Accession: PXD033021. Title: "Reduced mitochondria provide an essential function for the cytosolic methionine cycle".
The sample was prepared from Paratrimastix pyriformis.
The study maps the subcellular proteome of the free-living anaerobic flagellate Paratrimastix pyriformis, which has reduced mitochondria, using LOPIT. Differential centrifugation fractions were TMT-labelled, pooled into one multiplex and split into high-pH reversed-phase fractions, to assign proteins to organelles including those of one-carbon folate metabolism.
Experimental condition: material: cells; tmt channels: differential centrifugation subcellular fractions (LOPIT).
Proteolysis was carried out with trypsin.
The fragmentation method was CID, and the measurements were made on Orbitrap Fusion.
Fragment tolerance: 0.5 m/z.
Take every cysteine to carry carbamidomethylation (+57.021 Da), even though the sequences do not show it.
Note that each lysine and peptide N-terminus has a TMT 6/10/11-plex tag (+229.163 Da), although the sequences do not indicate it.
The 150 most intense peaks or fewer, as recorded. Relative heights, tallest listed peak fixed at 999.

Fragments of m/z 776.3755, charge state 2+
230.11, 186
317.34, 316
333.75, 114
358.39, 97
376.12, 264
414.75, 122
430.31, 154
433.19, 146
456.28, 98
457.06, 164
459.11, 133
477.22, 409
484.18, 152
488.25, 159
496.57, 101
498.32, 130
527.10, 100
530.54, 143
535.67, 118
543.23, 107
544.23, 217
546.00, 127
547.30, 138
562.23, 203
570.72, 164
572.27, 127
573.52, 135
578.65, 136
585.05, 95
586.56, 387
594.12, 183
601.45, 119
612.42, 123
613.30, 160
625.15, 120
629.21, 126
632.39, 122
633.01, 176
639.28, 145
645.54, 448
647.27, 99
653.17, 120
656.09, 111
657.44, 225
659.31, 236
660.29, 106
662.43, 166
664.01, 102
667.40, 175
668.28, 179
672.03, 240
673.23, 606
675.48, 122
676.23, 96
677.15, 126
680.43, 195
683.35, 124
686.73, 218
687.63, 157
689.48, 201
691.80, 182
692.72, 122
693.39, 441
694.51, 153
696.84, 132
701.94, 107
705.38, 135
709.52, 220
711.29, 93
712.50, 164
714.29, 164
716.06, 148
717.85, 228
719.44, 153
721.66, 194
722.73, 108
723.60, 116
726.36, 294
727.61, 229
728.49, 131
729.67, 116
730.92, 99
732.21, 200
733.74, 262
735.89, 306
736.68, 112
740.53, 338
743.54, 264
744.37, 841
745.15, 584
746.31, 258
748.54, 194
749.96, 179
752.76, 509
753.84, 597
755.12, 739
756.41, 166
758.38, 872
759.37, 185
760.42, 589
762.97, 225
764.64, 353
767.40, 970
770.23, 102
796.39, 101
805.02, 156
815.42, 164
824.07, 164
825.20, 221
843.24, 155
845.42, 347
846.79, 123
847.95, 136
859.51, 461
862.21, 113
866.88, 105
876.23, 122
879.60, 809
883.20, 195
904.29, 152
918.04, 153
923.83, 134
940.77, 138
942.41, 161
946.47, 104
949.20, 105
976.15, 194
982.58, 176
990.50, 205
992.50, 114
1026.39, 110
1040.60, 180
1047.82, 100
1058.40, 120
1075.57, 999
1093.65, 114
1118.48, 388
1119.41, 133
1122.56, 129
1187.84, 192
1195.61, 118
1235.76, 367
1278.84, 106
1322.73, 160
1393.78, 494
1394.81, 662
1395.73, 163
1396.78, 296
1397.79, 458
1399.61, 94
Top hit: SCPVWMQCVR
Estimated probability: 99%
Chemical formula: C63[13C]4H107N18[15N]O17S3
Calculated mass: 1550.7359 Da
Intensity explained: 19%
Bond coverage: 6 of 9
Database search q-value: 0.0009
Protein's organism: Paratrimastix pyriformis
Order not fixed by the main ion series: P3-V4, C8-R10
Identified fragments:
ion	m/z
y8	1075.57
precursor-H2O++	767.40
y6	879.60
b4	673.23
b5	859.51
y5	693.39
b2	477.22
b7	1118.48
y9	1235.76
b1	317.34
b6	990.50
y4	562.23
y5 isotope	694.51
b7 isotope	1119.41